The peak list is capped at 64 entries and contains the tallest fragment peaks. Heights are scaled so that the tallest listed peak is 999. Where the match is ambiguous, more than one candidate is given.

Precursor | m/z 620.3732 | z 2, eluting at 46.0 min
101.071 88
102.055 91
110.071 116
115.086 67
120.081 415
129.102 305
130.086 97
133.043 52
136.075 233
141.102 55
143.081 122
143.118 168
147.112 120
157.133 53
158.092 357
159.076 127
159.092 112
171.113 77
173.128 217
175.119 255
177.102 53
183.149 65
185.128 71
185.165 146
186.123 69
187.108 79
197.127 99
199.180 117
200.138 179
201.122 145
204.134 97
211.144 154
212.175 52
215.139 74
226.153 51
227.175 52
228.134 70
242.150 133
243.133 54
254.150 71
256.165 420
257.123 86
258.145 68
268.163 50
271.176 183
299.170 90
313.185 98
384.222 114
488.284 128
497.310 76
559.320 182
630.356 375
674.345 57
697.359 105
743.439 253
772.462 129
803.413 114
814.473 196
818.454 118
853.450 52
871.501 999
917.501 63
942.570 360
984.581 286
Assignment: AALLGALAAALER, 99%
PTMs: none; Molecular formula: C55H98N16O16; Monoisotopic mass: 1238.7347 Da; Error: -2.3 ppm; Matched intensity: 42%; Backbone bonds with an ion: 9 of 12; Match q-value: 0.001; Protein match: Aldehyde dehydrogenase family 16 member A1 (ALDH16A1, A0A9L0TI87)
Annotated peaks: 102.055 [imm E]; 115.086 [a2]; 143.081 [b2]; 158.092 [y1-NH3]; 175.119 [y1]; 242.150 [internal LGA]; 256.165 [b3]; 313.185 [internal GALA]; 488.284 [y4]; 497.310 [b6]; 559.320 [y5]; 630.356 [y6]; 743.439 [y7]; 814.473 [y8]; 871.501 [y9]; 984.581 [y10]

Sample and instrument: Sampled organism(s): Equus caballus. Sample details: material: embryo (conceptus). The sample was digested using trypsin. Acquired on Q Exactive HF with HCD.